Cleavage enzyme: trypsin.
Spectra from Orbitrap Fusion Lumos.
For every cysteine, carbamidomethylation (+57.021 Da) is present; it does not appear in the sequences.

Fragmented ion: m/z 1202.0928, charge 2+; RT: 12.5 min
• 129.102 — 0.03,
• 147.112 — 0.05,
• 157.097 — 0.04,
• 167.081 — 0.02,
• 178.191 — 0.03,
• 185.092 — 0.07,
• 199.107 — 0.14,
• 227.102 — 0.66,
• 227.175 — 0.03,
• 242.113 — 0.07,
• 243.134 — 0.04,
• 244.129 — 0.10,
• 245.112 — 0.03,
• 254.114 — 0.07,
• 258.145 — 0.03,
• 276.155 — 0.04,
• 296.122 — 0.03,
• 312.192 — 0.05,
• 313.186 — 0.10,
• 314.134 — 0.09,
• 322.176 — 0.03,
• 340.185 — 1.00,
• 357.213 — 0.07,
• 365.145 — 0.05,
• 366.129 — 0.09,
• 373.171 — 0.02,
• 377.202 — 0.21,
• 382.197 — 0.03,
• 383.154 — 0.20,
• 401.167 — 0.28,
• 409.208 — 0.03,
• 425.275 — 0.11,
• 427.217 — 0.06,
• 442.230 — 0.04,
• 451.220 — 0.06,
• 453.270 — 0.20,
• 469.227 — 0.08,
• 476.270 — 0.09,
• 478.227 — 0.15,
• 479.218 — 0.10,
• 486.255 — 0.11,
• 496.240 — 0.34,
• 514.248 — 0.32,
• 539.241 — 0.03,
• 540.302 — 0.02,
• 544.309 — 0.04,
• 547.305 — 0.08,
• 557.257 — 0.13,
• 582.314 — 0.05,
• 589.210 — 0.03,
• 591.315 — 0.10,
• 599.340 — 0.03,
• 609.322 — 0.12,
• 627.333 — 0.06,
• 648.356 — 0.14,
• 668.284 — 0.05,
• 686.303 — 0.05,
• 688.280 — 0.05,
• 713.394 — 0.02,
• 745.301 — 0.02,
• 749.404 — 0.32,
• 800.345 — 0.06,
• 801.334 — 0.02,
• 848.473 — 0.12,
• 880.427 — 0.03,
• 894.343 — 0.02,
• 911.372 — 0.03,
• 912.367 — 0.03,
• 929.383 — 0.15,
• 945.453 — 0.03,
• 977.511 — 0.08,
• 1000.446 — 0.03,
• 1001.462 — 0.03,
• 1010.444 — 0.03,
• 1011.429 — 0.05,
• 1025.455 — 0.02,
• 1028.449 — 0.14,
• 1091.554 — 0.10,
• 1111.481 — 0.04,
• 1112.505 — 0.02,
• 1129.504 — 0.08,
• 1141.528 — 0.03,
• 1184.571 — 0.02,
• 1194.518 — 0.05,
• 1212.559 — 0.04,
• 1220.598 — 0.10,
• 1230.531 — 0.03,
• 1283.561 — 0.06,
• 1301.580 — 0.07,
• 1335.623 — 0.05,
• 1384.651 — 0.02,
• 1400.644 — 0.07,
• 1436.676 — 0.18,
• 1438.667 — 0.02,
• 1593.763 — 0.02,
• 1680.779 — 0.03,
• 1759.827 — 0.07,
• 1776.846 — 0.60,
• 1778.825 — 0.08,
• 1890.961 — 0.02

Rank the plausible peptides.
SSPELLPSGVTDENEVTTAVTEK
Estimated probability: 98%
Alternatives: nothing close

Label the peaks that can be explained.
147.112,y1 +K
276.155,y2 +E
377.202,y3 +T
476.270,y4 +V
547.305,y5 +A
648.356,y6 +T
749.404,y7 +T
848.473,y8 +V
977.511,y9 +E
1091.554,y10 +N
1220.598,y11 +E
1335.623,y12 +D
1436.676,y13 +T
1776.846,y17
401.167,b4
514.248,b5 +L
627.333,b6 +L
129.102,y1-18
258.145,y2-18
1759.827,y17-17
254.114,b3-18
383.154,b4-18
496.240,b5-18
609.322,b6-18
244.129,a3
373.171,a4
486.255,a5
599.340,a6
157.097,GV internal
167.081,SP-18 internal
185.092,SP internal
199.107,PE-28 internal
227.102,PE internal
227.175,LL internal
242.113,PSG internal
243.134,EL internal
296.122,SPE-18 internal
314.134,SPE internal
322.176,PEL-18 internal
340.185,PEL internal
427.217,SPEL internal
442.230,PSGVT internal
453.270,PELL internal
557.257,PSGVTD internal

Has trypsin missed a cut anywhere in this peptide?
No, none.